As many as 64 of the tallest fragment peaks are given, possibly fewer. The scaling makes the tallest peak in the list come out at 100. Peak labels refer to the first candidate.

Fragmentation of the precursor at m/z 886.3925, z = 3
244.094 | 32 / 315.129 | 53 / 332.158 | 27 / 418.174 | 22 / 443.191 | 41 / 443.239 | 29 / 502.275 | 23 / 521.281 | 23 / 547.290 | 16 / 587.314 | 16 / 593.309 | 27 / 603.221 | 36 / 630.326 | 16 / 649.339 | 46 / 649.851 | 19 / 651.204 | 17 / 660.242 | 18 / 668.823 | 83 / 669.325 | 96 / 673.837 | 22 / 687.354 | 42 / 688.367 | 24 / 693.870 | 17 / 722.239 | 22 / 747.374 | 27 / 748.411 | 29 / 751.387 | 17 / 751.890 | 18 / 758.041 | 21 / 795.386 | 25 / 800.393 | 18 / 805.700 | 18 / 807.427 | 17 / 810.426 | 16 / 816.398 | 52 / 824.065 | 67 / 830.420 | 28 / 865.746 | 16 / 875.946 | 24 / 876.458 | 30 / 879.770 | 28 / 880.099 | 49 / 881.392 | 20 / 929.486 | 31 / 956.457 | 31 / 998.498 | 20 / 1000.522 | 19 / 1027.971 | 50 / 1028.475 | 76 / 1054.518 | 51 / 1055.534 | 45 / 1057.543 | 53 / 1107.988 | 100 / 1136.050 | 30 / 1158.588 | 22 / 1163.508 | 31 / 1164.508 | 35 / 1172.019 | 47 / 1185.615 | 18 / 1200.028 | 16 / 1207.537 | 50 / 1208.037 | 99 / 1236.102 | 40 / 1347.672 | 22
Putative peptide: no reliable match
Measured neutral mass: 2656.156 Da

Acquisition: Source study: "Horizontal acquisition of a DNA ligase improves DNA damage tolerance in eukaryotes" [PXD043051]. Species of origin: Adineta vaga. Experimental condition: material: whole animal soluble protein extract. Proteolysis: trypsin. Instrument for these spectra: timsTOF Pro.